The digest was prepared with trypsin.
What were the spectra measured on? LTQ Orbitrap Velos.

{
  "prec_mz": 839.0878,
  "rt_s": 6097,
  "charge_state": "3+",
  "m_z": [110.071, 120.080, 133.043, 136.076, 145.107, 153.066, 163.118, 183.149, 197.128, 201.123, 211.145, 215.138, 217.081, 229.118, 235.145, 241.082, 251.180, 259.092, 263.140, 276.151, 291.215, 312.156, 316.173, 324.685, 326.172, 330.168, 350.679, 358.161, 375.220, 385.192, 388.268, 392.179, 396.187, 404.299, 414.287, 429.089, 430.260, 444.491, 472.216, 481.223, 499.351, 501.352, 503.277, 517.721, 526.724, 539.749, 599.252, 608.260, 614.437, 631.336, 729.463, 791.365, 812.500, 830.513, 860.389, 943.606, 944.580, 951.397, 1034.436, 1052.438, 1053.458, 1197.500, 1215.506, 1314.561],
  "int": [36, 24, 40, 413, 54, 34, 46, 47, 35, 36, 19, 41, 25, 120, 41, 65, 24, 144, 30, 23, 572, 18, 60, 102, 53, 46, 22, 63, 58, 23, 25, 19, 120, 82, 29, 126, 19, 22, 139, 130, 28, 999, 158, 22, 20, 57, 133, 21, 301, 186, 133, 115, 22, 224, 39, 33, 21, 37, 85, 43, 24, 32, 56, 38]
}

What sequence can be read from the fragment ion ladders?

The neutral mass is 2514.242 Da for the 3+ precursor at m/z 839.0878.

y ions in order from the C-terminus, measured from water plus a proton (19.018):
y1 291.215: +272.197 = K(+144.10)
y2 404.299: +113.084 = L/I
y3 501.352: +97.053 = P
y4 614.437: +113.085 = L/I
y5 729.463: +115.026 = D
y6 830.513: +101.050 = T
y7 943.606: +113.093 = L/I
Interval from the last y ion to the full peptide (MH+): 1571.64 = an unread stretch

Reading the b ions from the N-terminus, with a proton (1.007) as the start:
b1 276.151: +275.144 = M with the terminal +144.10
b2 375.220: +99.069 = V
b3 503.277: +128.057 = Q
b4 631.336: +128.059 = Q
b5 791.365: +160.029 = C(+57.02)
b6 951.397: +160.032 = C(+57.02)
b7 1052.438: +101.041 = T
b8 1215.506: +163.068 = Y

Joining the ladders at b 1215.506 and y 943.606: 357.14 = an unread stretch

Together the steps give (+144.10)-MVQQC(+57.02)C(+57.02)TY[357.14 Da]LTDLPLK(+144.10), with each open stretch written as its mass. Mass does not tell L from I, so L stands for either.

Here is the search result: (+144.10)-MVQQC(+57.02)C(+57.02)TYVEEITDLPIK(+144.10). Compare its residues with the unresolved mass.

357.14 = VEE (calculated 357.154)
Total: 2514.241 Da calculated, 2514.242 Da from the precursor.

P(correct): 99%
Peaks accounted for:
m/z 501.352: y_3
m/z 291.215: y_1
m/z 136.076: imm Y
m/z 614.437: y_4
m/z 830.513: y_6
m/z 631.336: b_4
m/z 503.277: b_3
m/z 259.092: int(EE)
m/z 729.463: y_5
m/z 229.118: int(VE)
m/z 791.365: b_5
m/z 1034.436: b_7-H2O
m/z 404.299: y_2
m/z 241.082: int(EE-H2O)
m/z 358.161: int(VEE)
m/z 375.220: b_2
m/z 1215.506: b_8
m/z 326.172: int(DLP)
m/z 183.149: int(LP-CO)
m/z 330.168: int(ITD)
m/z 1052.438: b_7
m/z 235.145: int(YV-CO)
m/z 215.138: int(IT)
m/z 133.043: imm C(cam)
m/z 951.397: b_6
m/z 201.123: int(VE-CO)
m/z 197.128: int(IT-H2O)
m/z 943.606: y_7
m/z 1197.500: b_8-H2O
m/z 263.140: int(YV)
m/z 217.081: int(TD)
m/z 251.180: y_3++
m/z 276.151: b_1
m/z 812.500: y_6-H2O
m/z 392.179: int(YVE)
m/z 211.145: int(LP)
m/z 312.156: int(ITD-H2O)